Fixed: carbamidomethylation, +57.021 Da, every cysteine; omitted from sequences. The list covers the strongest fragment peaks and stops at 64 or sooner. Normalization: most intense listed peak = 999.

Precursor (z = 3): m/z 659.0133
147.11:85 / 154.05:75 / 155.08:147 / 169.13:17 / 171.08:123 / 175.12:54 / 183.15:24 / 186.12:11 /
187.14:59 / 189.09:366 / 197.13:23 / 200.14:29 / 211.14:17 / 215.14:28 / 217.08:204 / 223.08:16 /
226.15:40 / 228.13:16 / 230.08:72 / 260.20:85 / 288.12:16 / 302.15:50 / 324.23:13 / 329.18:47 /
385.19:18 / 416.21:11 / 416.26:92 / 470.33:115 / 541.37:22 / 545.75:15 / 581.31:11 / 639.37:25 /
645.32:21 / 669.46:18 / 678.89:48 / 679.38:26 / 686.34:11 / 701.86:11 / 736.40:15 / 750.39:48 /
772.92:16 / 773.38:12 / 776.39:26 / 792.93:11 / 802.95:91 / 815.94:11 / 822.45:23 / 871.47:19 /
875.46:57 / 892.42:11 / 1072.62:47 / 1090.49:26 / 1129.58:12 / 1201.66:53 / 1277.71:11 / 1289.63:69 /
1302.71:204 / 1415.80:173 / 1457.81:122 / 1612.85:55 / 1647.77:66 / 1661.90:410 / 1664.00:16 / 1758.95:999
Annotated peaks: 147.11: y1, 155.08: internal PG, 183.15: internal PL-CO, 187.14: y3 2+, 189.09: a2, 200.14: internal KA, 211.14: internal PL, 217.08: b2, 260.20: y2, 302.15: internal PGF, 324.23: internal PLL, 470.33: y4, 541.37: y5, 545.75: b9 2+, 669.46: y6, 678.89: y11 2+, 802.95: y13 2+, 822.45: y14-H2O 2+, 871.47: y15-NH3 2+, 1090.49: b9, 1457.81: y12, 1661.90: y14, 1758.95: y15
Best candidate: SEPGFTWERTDKAPLLK - firm
Chemical formula: C90H139N23O27
Theoretical neutral mass: 1974.0211 Da
Matched intensity: 64%
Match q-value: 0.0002
Protein: Methionine adenosyltransferase (metK, A0A060HM19)
Position in protein: 364-380
Neutral mass: 1974.018 Da

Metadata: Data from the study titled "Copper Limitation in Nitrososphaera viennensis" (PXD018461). Sample origin: Nitrososphaera viennensis EN76. Sample conditions: strain: EN76; material: cells; treatment: copper limitation (TETA chelator); time: 13 days; extract: TRIzol protein extract. Proteins were cut into peptides with trypsin. MS used: Q Exactive Plus. Charge deconvolution was applied to those fragments whose charge was readable.